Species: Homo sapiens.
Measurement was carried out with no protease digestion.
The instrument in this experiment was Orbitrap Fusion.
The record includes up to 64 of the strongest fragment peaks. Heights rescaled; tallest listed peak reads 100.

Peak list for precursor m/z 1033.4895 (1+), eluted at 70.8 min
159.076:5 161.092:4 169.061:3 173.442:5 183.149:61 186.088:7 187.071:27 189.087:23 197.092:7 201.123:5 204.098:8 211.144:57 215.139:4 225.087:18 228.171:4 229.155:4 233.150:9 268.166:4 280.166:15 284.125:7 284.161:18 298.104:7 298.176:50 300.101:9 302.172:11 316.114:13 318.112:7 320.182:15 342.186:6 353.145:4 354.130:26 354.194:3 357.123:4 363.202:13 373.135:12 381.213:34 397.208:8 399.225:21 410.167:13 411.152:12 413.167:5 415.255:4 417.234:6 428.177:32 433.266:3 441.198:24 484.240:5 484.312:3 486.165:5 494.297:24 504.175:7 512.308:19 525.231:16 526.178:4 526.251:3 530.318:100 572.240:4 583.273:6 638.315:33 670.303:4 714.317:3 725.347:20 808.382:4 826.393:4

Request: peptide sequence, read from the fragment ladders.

The precursor appears at m/z 1033.4895 with charge 1+; its neutral mass is 1032.482 Da.

Reading the y ions from the C-terminus, with water plus a proton (19.018) as the start:
y2 233.150: +214.132 = a gap that could be L/I + T
y3 320.182: +87.032 = S
y4 433.266: +113.084 = L/I
y5 530.318: +97.052 = P
What is left from the last y ion to MH+: 503.17 = a stretch that the mass alone does not identify

b ladder, starting at 1.007 for a proton, read from the N-terminus:
b? 187.071: +186.064 = a gap that could be W, or A + D, or E + G
b? 316.114: +129.043 = E
b? 373.135: +57.021 = G
b? 504.175: +131.040 = M
b? 714.317: +210.142 = a gap that could be L/I + P
The whole peptide (MH+ - H2O) lies 301.16 above the last b ion, matching a stretch that the mass alone does not identify

The steps fix [186.064]EGMPLS[214.132], where a mass stands for residues that they leave open. L = Leu or Ile.

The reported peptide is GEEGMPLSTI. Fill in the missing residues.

186.064: GE, 186.064 by calculation
214.132: TI, 214.132 by calculation
Total: 1032.480 Da calculated, 1032.482 Da from the precursor.

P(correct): 99%
Interpreted peaks: 159.076 -> a2, 187.071 -> b2, 215.139 -> y2-H2O, 233.150 -> y2, 280.166 -> internal PLS-H2O, 298.176 -> internal PLS, 300.101 -> internal EGM-H2O, 302.172 -> y3-H2O, 316.114 -> b3, 318.112 -> internal EGM, 320.182 -> y3, 342.186 -> internal MPL, 373.135 -> b4, 399.225 -> internal PLST, 415.255 -> y4-H2O, 433.266 -> y4, 486.165 -> b5-H2O, 504.175 -> b5, 512.308 -> y5-H2O, 530.318 -> y5, 714.317 -> b7